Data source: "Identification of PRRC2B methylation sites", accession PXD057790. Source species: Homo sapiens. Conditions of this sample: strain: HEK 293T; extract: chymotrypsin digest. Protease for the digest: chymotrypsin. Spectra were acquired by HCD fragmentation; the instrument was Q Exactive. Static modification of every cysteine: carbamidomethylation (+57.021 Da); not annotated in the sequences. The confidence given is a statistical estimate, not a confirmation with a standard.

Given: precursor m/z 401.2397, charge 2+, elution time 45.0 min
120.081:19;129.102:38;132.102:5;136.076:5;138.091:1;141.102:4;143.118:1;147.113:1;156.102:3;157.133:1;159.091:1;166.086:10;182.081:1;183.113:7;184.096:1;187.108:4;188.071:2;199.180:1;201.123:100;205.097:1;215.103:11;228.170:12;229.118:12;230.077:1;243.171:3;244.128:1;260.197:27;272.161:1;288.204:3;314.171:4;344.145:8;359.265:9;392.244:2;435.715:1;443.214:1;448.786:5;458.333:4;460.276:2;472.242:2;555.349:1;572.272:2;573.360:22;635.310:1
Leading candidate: DLDVVLK
Match confidence: low, 50%
Also possible: DLDVVKL - low, 40%
Different peptides fit this precursor.
Neutral mass: 800.465 Da
Identified fragments (best match): y1-H2O at 129.10; y1 at 147.11; int(DV-CO) at 187.11; a2 at 201.12; int(DV) at 215.10; b2 at 229.12; y2-NH3 at 243.17; y2 at 260.20; int(DVV) at 314.17; b3 at 344.15; y3 at 359.27; b4 at 443.21; y4 at 458.33; y5-H2O at 555.35; y5 at 573.36